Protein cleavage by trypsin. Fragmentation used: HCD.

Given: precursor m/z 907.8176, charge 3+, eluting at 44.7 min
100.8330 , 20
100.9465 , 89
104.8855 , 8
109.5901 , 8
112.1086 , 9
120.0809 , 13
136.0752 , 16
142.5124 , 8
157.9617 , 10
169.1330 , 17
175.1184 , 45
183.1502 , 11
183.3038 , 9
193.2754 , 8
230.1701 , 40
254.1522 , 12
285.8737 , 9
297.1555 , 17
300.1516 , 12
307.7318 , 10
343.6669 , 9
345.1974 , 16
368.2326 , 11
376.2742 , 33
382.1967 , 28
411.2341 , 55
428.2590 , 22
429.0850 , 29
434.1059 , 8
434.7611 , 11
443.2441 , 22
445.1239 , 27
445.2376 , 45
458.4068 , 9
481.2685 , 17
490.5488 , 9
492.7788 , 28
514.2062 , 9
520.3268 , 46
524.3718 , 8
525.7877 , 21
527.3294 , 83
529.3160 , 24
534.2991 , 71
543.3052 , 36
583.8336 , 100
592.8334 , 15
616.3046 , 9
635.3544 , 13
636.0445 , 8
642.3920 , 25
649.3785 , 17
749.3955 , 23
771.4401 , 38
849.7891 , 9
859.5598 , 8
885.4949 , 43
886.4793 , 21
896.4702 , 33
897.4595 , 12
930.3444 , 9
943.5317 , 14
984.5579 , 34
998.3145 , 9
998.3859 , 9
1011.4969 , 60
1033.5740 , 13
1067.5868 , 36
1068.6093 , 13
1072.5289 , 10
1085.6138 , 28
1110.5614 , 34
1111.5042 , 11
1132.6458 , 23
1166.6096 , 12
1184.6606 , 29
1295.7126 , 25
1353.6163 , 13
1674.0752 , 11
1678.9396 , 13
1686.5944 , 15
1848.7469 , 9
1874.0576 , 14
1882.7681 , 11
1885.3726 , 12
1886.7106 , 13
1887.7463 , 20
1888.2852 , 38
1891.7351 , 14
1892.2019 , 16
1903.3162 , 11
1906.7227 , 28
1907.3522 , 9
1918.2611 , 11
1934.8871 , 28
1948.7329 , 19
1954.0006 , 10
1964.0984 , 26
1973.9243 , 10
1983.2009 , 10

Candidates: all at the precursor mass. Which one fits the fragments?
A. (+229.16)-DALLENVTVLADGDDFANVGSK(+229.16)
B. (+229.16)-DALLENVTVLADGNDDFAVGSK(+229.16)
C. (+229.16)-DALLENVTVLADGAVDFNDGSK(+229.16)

Final answer: C, (+229.16)-DALLENVTVLADGAVDFNDGSK(+229.16).

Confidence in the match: fairly confident
Peaks accounted for: y7 1011.4969 | y3 520.3268 | b6 885.4949 | tag ion 230.1701 | b5 771.4401 | b8-H2O 1067.5868 | y8 1110.5614 | b7 984.5579 | y6 896.4702 | y1 376.2742 | b9 1184.6606 | b8 1085.6138 | b4 642.3920 | b3 529.3160 | y5 749.3955 | b1 345.1974 | y4 635.3544 | immonium F 120.0809